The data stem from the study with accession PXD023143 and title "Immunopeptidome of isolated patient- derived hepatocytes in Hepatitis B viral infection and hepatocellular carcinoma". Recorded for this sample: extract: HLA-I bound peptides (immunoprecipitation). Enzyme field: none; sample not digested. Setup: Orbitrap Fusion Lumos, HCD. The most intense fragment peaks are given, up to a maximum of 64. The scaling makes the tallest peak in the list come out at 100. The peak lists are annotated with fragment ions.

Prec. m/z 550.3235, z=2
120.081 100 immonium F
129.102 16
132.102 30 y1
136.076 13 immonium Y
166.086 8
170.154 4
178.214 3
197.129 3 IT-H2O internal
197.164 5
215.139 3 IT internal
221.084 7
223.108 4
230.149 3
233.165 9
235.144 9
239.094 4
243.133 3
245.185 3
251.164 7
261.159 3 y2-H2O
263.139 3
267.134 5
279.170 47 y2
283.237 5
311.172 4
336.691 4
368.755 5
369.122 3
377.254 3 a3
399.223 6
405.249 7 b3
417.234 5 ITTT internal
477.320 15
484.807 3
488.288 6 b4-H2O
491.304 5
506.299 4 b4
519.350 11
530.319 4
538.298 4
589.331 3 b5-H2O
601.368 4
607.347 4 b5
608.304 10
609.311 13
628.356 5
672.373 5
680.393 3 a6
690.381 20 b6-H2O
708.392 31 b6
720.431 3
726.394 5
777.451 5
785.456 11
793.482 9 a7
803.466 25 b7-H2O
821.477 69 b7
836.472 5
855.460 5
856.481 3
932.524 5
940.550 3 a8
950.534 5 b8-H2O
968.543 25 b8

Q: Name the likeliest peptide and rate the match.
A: {"KYITTTLFL": 0.99}